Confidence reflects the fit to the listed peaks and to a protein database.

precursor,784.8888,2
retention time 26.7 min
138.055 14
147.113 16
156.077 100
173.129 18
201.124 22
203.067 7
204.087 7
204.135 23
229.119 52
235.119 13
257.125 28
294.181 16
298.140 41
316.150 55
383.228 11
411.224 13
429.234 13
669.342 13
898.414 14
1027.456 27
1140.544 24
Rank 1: IDSLLENDRQQTH
Estimated probability: 99%
Competing matches: none close
Calculated monoisotopic mass: 1567.7590 Da | Mass error: +2.5 ppm | Share of listed intensity explained: 78% | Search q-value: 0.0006 | Source protein: Clusterin (CLU, Q29482) | Species: Equus caballus | Measured neutral mass: 1567.763 Da
Fragment ions:
- 156.077: y1
- 201.124: a2
- 203.067: internal DS
- 229.119: b2
- 257.125: y2
- 298.140: b3-H2O
- 316.150: b3
- 411.224: b4-H2O
- 429.234: b4
- 669.342: y5
- 898.414: y7
- 1027.456: y8
- 1140.544: y9

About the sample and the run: The sample comes from Equus caballus. Sample conditions: material: synovial fluid; health: osteochondrosis; extract: ProteoMiner low-abundance protein enrichment, on-bead tryptic digest. Digestion: trypsin. Measured on Q Exactive.